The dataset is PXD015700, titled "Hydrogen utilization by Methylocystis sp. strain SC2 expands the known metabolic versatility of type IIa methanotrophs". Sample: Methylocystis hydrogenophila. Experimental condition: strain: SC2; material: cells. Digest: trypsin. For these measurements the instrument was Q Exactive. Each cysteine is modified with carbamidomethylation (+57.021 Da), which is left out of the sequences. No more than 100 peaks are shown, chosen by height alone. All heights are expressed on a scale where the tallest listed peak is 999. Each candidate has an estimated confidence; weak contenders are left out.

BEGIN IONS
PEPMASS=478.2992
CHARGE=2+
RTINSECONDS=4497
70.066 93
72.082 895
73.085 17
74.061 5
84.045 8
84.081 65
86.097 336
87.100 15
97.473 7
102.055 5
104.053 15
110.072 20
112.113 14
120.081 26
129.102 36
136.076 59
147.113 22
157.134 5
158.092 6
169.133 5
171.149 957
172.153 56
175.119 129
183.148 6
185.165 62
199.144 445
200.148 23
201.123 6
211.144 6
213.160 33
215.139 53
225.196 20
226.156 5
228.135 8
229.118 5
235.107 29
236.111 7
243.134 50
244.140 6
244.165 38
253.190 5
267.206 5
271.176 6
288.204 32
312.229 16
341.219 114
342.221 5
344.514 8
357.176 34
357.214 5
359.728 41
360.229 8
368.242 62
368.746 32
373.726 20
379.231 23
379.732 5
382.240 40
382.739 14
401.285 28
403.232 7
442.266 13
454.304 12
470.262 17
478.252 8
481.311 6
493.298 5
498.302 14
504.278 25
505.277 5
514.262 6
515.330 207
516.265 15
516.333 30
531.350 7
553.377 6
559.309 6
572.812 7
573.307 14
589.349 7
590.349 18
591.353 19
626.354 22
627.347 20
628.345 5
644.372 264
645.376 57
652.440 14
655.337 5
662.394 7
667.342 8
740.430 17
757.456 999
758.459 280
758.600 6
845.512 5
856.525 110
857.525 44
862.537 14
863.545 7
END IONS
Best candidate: VVLENLLR
Confidence: 0.99
Mods: none; Theoretical neutral mass: 954.5862 Da; Precursor error: -2.5 ppm; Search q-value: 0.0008; Residues the ladder does not order: none
Matched peaks: 72.082 imm V | 73.085 imm V isotope | 84.045 imm E-H2O | 86.097 imm L/I | 87.100 imm L/I isotope | 102.055 imm E | 158.092 y1-NH3 | 171.149 a2 | 172.153 a2 isotope | 175.119 y1 | 185.165 int. VL-CO | 199.144 b2 | 200.148 b2 isotope | 213.160 int. VL | 215.139 int. LE-CO | 228.135 int. NL | 243.134 int. LE | 271.176 y2-NH3 | 288.204 y2 | 312.229 b3 | 341.219 int. NLL | 342.221 int. NLL isotope | 357.176 int. LEN | 379.231 y6^2 | 379.732 y6^2 isotope | 401.285 y3 | 470.262 int. LENL | 498.302 y4-NH3 | 515.330 y4 | 516.333 y4 isotope | 627.347 y5-NH3 | 628.345 y5-NH3 isotope | 644.372 y5 | 645.376 y5 isotope | 740.430 y6-NH3 | 757.456 y6 | 758.459 y6 isotope | 856.525 y7 | 857.525 y7 isotope